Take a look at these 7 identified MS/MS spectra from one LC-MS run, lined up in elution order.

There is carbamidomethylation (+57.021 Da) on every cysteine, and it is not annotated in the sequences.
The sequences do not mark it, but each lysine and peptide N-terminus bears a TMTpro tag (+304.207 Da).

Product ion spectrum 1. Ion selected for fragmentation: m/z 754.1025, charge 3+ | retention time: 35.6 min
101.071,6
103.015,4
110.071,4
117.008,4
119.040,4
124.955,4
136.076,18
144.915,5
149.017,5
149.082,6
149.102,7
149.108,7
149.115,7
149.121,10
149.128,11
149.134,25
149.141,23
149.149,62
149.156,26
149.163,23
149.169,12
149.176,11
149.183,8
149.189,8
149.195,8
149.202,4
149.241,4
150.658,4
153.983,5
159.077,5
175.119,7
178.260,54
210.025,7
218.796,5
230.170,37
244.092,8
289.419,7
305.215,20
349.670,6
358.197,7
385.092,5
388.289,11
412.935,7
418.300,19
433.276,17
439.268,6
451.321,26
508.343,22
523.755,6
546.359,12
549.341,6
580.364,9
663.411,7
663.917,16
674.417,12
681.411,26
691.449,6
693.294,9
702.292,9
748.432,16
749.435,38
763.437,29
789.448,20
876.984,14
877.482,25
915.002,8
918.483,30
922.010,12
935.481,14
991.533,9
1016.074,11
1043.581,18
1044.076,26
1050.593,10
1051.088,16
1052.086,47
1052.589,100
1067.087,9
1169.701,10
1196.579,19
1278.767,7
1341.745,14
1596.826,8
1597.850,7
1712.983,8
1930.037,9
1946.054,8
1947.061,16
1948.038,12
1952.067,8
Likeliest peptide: LMVDGDRNKDGK, confident
Modified residues: only the fixed ones
Theoretical neutral mass: 2259.2827 Da
Cleavages seen: 6 of 11
Protein match: Plastin-3 (Pls3, Q99K51)
Peak identities: 451.321 [y1], 508.343 [y2], 663.411 [y6++], 749.435 [y8++], 922.010 [y11++], 418.300 [b1], 549.341 [b2], 763.437 [b4], 935.481 [b6], 876.984 [b10++], 748.432 [p-NH3+++], 305.215 [cleaved tag], 877.482 [b10++ iso1]

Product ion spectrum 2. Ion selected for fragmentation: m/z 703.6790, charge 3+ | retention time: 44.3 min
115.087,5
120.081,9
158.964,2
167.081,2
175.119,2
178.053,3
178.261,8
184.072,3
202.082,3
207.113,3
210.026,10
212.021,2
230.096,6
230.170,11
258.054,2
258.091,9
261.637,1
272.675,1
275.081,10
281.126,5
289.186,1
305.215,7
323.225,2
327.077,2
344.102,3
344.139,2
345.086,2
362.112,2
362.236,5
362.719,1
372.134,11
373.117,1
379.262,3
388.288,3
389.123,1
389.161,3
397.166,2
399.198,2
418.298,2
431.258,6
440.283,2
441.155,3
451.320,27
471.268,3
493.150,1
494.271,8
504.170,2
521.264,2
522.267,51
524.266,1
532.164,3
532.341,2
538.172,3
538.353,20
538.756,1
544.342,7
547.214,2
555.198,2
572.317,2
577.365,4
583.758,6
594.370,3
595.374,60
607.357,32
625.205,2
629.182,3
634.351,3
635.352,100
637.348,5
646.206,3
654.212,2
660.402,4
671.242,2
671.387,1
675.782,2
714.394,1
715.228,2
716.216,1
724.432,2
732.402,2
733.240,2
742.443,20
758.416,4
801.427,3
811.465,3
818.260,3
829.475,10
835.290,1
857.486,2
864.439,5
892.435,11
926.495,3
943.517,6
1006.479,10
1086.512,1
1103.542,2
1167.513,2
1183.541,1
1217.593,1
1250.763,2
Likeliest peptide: GCLPCNCNSFGSK, confident
Modified residues: only the fixed ones
Theoretical neutral mass: 2108.0098 Da
Cleavages seen: 12 of 12
Protein match: Laminin subunit alpha-2 (Lama2, Q60675)
Peak identities: 451.320 [y1], 538.353 [y2], 595.374 [y3], 742.443 [y4], 829.475 [y5], 943.517 [y6], 1103.542 [y7], 1217.593 [y8], 362.236 [b1], 522.267 [b2], 635.352 [b3], 732.402 [b4], 892.435 [b5], 1006.479 [b6], 577.365 [y3-H2O], 289.186 [y3-H2O++], 724.432 [y4-H2O], 362.719 [y4-H2O++], 811.465 [y5-H2O], 926.495 [y6-NH3], 714.394 [b4-H2O], 494.271 [a2], 607.357 [a3], 864.439 [a5], 184.072 [int(NS-H2O)], 202.082 [int(NS)], 230.096 [int(PC-CO)], 258.091 [int(PC)], 275.081 [int(CN)], 344.102 [int(CNS-H2O)], 362.112 [int(CNS)], 372.134 [int(PCN)], 389.123 [int(NCN)], 532.164 [int(PCNC)], 646.206 [int(PCNCN)], 733.240 [int(PCNCNS)], 120.081 [Imm-F], 305.215 [cleaved tag]

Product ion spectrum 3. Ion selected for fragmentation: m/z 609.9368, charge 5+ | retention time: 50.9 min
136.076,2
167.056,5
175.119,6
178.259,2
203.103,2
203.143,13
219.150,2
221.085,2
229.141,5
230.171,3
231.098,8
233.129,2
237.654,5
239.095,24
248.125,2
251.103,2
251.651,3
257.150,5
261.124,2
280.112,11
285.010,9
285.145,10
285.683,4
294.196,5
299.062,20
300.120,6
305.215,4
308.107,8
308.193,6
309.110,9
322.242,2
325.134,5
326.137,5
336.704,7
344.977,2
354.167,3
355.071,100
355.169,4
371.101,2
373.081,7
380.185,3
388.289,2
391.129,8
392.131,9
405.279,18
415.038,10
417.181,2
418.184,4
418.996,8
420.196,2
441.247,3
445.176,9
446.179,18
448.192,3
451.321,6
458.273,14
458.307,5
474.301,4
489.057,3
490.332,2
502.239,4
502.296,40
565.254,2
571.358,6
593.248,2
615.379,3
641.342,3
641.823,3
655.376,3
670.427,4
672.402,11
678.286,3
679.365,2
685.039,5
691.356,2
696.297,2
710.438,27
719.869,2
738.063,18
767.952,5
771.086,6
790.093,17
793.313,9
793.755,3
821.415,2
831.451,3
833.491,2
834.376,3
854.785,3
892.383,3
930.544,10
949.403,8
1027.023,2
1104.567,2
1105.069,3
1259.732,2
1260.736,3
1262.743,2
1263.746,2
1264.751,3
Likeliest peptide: M(ox)NLGVGAYRDDNGKPYVLPSVR, probable
Modified residues: oxidation on M1
Theoretical neutral mass: 3044.6363 Da
Cleavages seen: 7 of 21
Protein match: Aspartate aminotransferase, mitochondrial (Got2, P05202)
Peak identities: 175.119 [y1], 458.273 [y4], 571.358 [y5], 670.427 [y6], 833.491 [y7], 930.544 [y8], 710.438 [y10++], 441.247 [y4-NH3], 502.296 [b2-CH4SO], 615.379 [b3-CH4SO], 672.402 [b4-CH4SO], 136.076 [Imm-Y], 305.215 [cleaved tag]

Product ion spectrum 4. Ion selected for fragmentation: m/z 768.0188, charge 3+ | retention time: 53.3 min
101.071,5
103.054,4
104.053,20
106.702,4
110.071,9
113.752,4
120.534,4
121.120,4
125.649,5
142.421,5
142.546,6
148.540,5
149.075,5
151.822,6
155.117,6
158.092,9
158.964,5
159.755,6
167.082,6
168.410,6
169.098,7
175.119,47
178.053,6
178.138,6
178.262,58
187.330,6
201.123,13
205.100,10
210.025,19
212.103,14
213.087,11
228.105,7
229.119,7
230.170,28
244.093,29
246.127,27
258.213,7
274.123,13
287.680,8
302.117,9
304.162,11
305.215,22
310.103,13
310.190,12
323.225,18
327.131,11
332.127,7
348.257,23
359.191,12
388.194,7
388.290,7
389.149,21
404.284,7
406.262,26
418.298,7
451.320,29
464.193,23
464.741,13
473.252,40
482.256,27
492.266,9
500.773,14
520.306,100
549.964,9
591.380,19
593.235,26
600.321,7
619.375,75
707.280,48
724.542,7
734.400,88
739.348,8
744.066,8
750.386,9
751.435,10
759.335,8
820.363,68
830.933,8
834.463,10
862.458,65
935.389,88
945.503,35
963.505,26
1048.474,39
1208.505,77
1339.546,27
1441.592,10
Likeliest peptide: TNVDQTMCLDINECER, confident
Modified residues: only the fixed ones
Theoretical neutral mass: 2301.0360 Da
Cleavages seen: 15 of 15
Protein match: Fibrillin-1 (Fbn1, Q61554)
Peak identities: 175.119 [y1], 304.162 [y2], 464.193 [y3], 593.235 [y4], 707.280 [y5], 820.363 [y6], 935.389 [y7], 1048.474 [y8], 1208.505 [y9], 1339.546 [y10], 406.262 [b1], 520.306 [b2], 619.375 [b3], 734.400 [b4], 862.458 [b5], 963.505 [b6], 158.092 [y1-NH3], 945.503 [b6-H2O], 591.380 [a3], 834.463 [a5], 201.123 [int(LD-CO)], 229.119 [int(LD)], 244.093 [int(DQ)], 246.127 [int(CL-CO)], 274.123 [int(CL)], 389.149 [int(CLD)], 101.071 [Imm-Q], 104.053 [Imm-M], 305.215 [cleaved tag]

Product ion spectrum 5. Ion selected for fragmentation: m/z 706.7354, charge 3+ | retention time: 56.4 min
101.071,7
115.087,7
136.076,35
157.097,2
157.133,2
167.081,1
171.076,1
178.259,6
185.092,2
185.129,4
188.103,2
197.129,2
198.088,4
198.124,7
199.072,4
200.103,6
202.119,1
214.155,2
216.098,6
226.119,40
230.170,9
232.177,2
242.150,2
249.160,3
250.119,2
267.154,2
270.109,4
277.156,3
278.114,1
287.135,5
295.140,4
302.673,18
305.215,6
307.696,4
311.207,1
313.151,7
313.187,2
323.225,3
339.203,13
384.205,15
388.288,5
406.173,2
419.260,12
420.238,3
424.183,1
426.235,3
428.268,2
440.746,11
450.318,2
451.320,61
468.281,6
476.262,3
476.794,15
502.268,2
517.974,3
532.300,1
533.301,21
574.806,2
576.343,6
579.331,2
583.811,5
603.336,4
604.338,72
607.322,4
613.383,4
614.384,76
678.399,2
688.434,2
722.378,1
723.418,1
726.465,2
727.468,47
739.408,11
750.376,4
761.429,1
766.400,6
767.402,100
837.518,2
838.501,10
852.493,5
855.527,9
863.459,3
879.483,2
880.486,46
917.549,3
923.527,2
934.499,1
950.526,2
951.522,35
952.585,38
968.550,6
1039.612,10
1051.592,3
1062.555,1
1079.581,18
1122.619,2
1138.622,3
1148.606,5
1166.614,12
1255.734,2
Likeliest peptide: NNAYLAQSPQLYK, confident
Modified residues: only the fixed ones
Theoretical neutral mass: 2117.1766 Da
Cleavages seen: 12 of 12
Protein match: Aspartate--tRNA ligase, cytoplasmic (Dars1, Q922B2)
Peak identities: 451.320 [y1], 614.384 [y2], 307.696 [y2++], 727.468 [y3], 855.527 [y4], 428.268 [y4++], 952.585 [y5], 476.794 [y5++], 1039.612 [y6], 419.260 [b1], 533.301 [b2], 604.338 [b3], 767.402 [b4], 880.486 [b5], 951.522 [b6], 1079.581 [b7], 1166.614 [b8], 837.518 [y4-H2O], 838.501 [y4-NH3], 468.281 [y5-NH3++], 750.376 [b4-NH3], 863.459 [b5-NH3], 934.499 [b6-NH3], 1062.555 [b7-NH3], 1148.606 [b8-H2O], 576.343 [a3], 739.408 [a4], 852.493 [a5], 923.527 [a6], 1051.592 [a7], 1138.622 [a8], 157.097 [int(SP-CO)], 157.133 [int(LA-CO)], 167.081 [int(SP-H2O)], 185.092 [int(SP)], 185.129 [int(LA)], 188.103 [int(QS-CO)], 198.088 [int(QS-H2O)], 198.124 [int(PQ-CO)], 200.103 [int(AQ)], 214.155 [int(QL-CO)], 216.098 [int(QS)], 226.119 [int(PQ)], 242.150 [int(QL)], 249.160 [int(YL-CO)], 277.156 [int(YL)], 287.135 [int(AQS)], 295.140 [int(QSP-H2O)], 313.151 [int(QSP)], 313.187 [int(LAQ)], 339.203 [int(PQL)], 426.235 [int(SPQL)], 502.268 [int(PQLY)], 101.071 [Imm-Q], 136.076 [Imm-Y], 305.215 [cleaved tag]

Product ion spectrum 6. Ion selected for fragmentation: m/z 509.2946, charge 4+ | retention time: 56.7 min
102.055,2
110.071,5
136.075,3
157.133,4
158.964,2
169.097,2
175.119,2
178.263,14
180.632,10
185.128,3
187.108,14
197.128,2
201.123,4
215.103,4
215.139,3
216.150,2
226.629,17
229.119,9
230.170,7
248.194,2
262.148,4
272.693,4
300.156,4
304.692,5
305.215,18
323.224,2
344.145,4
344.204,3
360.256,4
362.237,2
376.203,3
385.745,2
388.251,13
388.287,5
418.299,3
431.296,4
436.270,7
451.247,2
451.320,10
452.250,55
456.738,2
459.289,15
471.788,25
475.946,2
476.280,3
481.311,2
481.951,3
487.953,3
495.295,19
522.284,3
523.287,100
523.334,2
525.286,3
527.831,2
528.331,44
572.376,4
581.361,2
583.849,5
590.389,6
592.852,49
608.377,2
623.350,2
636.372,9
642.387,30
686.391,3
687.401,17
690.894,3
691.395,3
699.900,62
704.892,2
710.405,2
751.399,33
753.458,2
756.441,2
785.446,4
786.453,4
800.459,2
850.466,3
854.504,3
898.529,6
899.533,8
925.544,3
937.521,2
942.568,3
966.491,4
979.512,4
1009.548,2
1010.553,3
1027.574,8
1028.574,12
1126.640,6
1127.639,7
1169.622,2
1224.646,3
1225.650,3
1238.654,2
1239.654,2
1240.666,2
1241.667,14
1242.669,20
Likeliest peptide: M(ox)ALDVEIATYRK, confident
Modified residues: oxidation on M1
Theoretical neutral mass: 2033.1476 Da
Cleavages seen: 10 of 11
Protein match: Desmin (Des, P31001)
Peak identities: 451.320 [y1], 385.745 [y3++], 436.270 [y4++], 942.568 [y5], 471.788 [y5++], 528.331 [y6++], 592.852 [y7++], 642.387 [y8++], 699.900 [y9++], 756.441 [y10++], 452.250 [b1], 523.287 [b2], 636.372 [b3], 751.399 [b4], 850.466 [b5], 979.512 [b6], 590.389 [y2-NH3], 753.458 [y3-NH3], 854.504 [y4-NH3], 925.544 [y5-NH3], 583.849 [y7-H2O++], 690.894 [y9-H2O++], 459.289 [b2-CH4SO], 572.376 [b3-CH4SO], 687.401 [b4-CH4SO], 495.295 [a2], 608.377 [a3], 157.133 [int(AL-CO)], 185.128 [int(AL)], 187.108 [int(DV-CO)], 201.123 [int(LD-CO)], 215.103 [int(DV)], 229.119 [int(LD)], 300.156 [int(ALD)], 344.145 [int(DVE)], 102.055 [Imm-E], 136.075 [Imm-Y], 305.215 [cleaved tag], 691.395 [y9-H2O++ iso1]

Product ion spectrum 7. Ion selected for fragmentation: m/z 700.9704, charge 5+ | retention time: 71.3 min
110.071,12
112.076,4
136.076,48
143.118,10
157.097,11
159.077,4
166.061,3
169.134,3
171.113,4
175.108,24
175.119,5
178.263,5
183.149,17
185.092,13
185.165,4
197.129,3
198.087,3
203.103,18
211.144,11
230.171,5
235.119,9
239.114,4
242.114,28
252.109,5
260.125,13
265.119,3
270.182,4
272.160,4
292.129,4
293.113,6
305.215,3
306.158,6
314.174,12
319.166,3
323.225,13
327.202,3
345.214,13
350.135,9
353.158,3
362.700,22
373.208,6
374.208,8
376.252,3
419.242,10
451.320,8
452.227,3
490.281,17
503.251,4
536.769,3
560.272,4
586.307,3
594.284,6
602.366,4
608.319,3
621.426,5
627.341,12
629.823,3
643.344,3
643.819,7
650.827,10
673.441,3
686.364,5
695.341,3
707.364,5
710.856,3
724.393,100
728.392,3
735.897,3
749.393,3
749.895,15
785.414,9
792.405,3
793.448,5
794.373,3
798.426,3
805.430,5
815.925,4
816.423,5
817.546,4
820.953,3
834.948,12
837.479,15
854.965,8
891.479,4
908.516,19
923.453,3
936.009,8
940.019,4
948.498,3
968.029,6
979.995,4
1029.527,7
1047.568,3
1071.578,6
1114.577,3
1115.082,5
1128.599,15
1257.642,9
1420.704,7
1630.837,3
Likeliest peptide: TTGIVLDSGDGVTHNVPIYEGYALPHAIMR, probable
Modified residues: only the fixed ones
Theoretical neutral mass: 3499.8094 Da
Cleavages seen: 13 of 29
Peak identities: 175.119 [y1], 306.158 [y2], 419.242 [y3], 490.281 [y4], 627.341 [y5], 314.174 [y5++], 724.393 [y6], 362.700 [y6++], 837.479 [y7], 908.516 [y8], 1071.578 [y9], 1128.599 [y10], 1257.642 [y11], 1420.704 [y12], 710.856 [y12++], 1630.837 [y14], 815.925 [y14++], 707.364 [y6-NH3], 143.118 [int(GI-CO)], 157.097 [int(GV)], 159.077 [int(TG)], 169.134 [int(VP-CO)], 171.113 [int(GI)], 183.149 [int(PI-CO)], 197.129 [int(VP)], 211.144 [int(PI)], 235.119 [int(PH)], 239.114 [int(TH)], 252.109 [int(HN)], 265.119 [int(YE-CO)], 270.182 [int(GIV)], 272.160 [int(TGI)], 292.129 [int(GYA)], 293.113 [int(YE)], 350.135 [int(YEG)], 353.158 [int(THN)], 374.208 [int(PIY)], 452.227 [int(VTHN)], 503.251 [int(PIYE)], 560.272 [int(PIYEG)], 110.071 [Imm-H], 136.076 [Imm-Y], 305.215 [cleaved tag], 816.423 [y14++ iso1]

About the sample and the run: Sample from Mus musculus. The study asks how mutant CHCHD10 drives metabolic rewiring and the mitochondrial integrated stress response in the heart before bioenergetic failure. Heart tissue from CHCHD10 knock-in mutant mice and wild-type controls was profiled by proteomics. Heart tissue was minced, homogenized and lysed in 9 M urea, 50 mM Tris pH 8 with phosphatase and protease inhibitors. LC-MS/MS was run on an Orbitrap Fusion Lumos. Sample conditions: material: heart. Protease used: trypsin. Spectra were recorded on Orbitrap Fusion Lumos using HCD fragmentation.